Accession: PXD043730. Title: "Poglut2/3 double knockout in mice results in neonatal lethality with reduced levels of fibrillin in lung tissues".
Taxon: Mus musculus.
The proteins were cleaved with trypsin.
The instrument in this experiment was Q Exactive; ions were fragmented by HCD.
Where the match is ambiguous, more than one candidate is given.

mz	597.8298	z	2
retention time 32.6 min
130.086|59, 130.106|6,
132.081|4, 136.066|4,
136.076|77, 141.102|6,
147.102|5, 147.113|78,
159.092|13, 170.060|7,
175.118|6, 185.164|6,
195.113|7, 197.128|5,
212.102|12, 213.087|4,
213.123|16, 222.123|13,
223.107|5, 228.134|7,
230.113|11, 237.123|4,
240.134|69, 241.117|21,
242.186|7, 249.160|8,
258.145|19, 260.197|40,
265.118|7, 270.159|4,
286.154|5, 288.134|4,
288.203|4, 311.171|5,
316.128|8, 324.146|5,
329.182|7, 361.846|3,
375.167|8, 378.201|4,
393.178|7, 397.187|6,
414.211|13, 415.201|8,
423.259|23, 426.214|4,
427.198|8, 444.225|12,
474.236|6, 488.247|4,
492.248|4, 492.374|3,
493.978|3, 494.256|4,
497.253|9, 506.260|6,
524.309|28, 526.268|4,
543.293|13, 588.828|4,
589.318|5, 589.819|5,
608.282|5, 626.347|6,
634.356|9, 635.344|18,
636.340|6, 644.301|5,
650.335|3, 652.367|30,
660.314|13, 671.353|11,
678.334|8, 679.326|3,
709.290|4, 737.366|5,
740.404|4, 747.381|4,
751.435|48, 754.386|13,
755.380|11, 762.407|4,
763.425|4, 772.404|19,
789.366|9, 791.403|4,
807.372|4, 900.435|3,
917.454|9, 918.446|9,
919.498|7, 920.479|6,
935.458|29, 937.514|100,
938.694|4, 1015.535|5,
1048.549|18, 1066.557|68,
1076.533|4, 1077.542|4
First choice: KEWVQTYIK (confident)
Mods: none
Precursor error: +0.5 ppm
Explained intensity: 79%
Backbone bonds with an ion: 8 of 8
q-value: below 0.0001
From protein: C-C motif chemokine 2 (Ccl2, P10148)
Order taken from the database: none
Fragment matches: [(937.514, "y7+"), (147.113, "y1+"), (136.076, "imm. Y"), (240.134, "b2-H2O+"), (1066.557, "y8+"), (130.086, "y1-NH3+"), (751.435, "y6+"), (260.197, "y2+"), (652.367, "y5+"), (935.458, "b7+"), (524.309, "y4+"), (423.259, "y3+"), (241.117, "b2-NH3+"), (772.404, "b6+"), (258.145, "b2+"), (1048.549, "b8+"), (635.344, "y5-NH3+"), (543.293, "b4+"), (159.092, "imm. W"), (754.386, "b6-H2O+"), (414.211, "WVQ internal"), (212.102, "QT-H2O internal"), (444.225, "b3+"), (230.113, "QT internal"), (755.380, "b6-NH3+"), (671.353, "b5+"), (917.454, "b7-H2O+"), (634.356, "y5-H2O+"), (316.128, "EW internal"), (375.167, "QTY-H2O internal"), (415.201, "EWV internal"), (427.198, "b3-NH3+"), (393.178, "QTY internal"), (242.186, "y2-H2O+"), (919.498, "y7-H2O+"), (265.118, "TY internal"), (228.134, "VQ internal"), (329.182, "VQT internal"), (397.187, "EWV-H2O internal"), (920.479, "y7-NH3+"), (506.260, "QTYI internal"), (589.819, "p-NH3++ 13C"), (311.171, "VQT-H2O internal"), (286.154, "WV internal"), (589.318, "p-NH3++"), (492.248, "VQTY internal"), (378.201, "TYI internal"), (526.268, "b4-NH3+"), (237.123, "TY-CO internal"), (426.214, "b3-H2O+"), (288.134, "EW-CO internal"), (588.828, "p-H2O++")]